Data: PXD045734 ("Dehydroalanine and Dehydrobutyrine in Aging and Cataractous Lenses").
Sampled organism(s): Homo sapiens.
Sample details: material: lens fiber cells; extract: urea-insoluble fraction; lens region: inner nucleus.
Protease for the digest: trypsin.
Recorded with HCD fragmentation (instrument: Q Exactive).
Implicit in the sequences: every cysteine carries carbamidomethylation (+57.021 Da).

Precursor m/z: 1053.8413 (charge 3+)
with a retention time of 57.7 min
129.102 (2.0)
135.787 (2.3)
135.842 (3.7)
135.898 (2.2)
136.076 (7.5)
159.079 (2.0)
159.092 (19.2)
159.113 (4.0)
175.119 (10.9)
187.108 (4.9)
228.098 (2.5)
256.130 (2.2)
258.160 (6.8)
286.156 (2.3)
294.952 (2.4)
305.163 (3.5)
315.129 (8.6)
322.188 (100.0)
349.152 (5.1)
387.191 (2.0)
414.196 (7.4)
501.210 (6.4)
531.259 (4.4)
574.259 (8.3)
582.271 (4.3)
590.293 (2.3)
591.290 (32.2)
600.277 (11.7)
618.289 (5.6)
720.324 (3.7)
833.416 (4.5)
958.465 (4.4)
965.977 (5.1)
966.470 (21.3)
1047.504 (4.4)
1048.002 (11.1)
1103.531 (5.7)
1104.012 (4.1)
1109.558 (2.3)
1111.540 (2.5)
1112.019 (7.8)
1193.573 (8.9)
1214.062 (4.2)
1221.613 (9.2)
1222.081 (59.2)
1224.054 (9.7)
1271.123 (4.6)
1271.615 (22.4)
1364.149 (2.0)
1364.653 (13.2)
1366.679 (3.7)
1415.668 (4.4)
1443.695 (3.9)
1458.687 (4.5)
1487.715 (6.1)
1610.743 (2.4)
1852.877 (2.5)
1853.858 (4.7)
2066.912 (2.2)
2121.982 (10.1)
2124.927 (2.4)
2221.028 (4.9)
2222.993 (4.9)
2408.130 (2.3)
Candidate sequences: {"VSSGTWVGYQYPGYRGYQ[Deamidated]YLLEPGDFR": "fairly high, 90%"}
Molecular formula: C148H203N35O43
Theoretical neutral mass: 3158.4774 Da
Cleavages seen: 16 of 26
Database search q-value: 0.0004
Protein: Beta-crystallin B1 (CRYBB1, P53674)
Protein positions: 188-214
Taxon: Homo sapiens
Neutral mass: 3158.502 Da
Order taken from the database: V1-S2, G4-T5, P12-R15, G16-Q18, Y19-L20, P23-D25
Matched peaks: 175.119 y1 | 322.188 y2 | 591.290 y5 | 720.324 y6 | 833.416 y7 | 1109.558 y9 | 1458.687 y12 | 966.470 y16 2+ | 1048.002 y17 2+ | 1112.019 y18 2+ | 1193.573 y19 2+ | 1222.081 y20 2+ | 1271.615 y21 2+ | 1364.653 y22 2+ | 1443.695 y24 2+ | 187.108 b2 | 618.289 b6 | 305.163 y2-NH3 | 574.259 y5-NH3 | 1103.531 y18-NH3 2+ | 256.130 b3-H2O | 414.196 b5-H2O | 600.277 b6-H2O | 1047.504 b10-H2O | 159.113 a2 | 590.293 a6 | 258.160 int WV-CO | 286.156 int WV | 349.152 int GYQ | 136.076 imm(Y) | 159.092 imm(W)